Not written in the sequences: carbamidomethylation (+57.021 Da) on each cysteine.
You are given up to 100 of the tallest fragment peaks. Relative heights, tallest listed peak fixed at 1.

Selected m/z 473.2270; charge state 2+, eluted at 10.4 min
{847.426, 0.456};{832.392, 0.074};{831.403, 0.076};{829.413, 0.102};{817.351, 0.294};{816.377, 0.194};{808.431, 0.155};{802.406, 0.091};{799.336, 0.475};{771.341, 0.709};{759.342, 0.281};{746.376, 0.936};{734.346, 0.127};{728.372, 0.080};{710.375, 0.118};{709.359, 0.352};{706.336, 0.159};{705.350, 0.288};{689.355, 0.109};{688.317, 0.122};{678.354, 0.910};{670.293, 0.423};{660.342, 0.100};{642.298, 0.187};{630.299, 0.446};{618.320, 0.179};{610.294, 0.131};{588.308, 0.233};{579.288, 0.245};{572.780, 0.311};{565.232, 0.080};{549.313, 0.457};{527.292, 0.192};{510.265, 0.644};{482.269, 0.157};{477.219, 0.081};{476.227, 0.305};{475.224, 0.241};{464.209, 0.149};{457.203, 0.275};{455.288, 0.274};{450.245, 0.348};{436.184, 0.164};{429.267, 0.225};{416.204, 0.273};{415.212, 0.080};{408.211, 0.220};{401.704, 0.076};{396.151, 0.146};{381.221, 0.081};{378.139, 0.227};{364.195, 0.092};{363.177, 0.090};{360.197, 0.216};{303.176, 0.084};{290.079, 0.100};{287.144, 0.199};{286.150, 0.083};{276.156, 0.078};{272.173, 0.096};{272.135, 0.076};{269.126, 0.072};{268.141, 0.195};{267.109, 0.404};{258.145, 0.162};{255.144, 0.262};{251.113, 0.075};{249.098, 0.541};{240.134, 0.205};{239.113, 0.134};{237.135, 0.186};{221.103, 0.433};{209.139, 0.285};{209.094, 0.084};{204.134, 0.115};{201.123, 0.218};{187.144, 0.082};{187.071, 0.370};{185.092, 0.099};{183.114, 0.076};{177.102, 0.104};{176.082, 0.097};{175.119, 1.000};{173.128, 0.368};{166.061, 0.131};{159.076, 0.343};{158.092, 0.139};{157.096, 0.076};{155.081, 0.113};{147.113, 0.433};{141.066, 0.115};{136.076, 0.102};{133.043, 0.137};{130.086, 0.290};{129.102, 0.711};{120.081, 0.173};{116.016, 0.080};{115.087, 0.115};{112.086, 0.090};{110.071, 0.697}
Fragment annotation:
147.11	y1
276.16	y2
436.18	y3
565.23	y4
268.14	b2
381.22	b3
510.27	b4
670.29	b5
799.34	b6
129.10	y1-18
130.09	y1-17
258.15	y2-18
251.11	b2-17
364.20	b3-17
482.27	a4
642.30	a5
771.34	a6
112.09	immonium R-17
133.04	immonium C(cam)
Top candidate: [-17.0265]-QRLECEK (prob. 0.90)
Mods: cyclisation to pyroglutamate on the N-terminus
Theoretical neutral mass: 944.4386 Da
Error: +0.9 ppm
Share of listed intensity explained: 22%
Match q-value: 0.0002
From protein: Desmoplakin (DSP, E1BKT9)
Position in protein: 1861-1867
Organism: Bos taurus
Probably mixed in: VTGTLDANR, 2+, precursor 473.75. Ions: y1 175.12, b2 201.12, y3 360.20, y4 475.22, y5 588.31, y6 689.36, y7 746.38, y8 847.43

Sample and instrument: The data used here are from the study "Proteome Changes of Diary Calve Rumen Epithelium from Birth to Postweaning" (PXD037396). The material is from Bos taurus. Recorded for this sample: strain: Holstein; material: rumen epithelium. enzyme=trypsin. The fragmentation method was HCD, and the measurements were made on Q Exactive HF.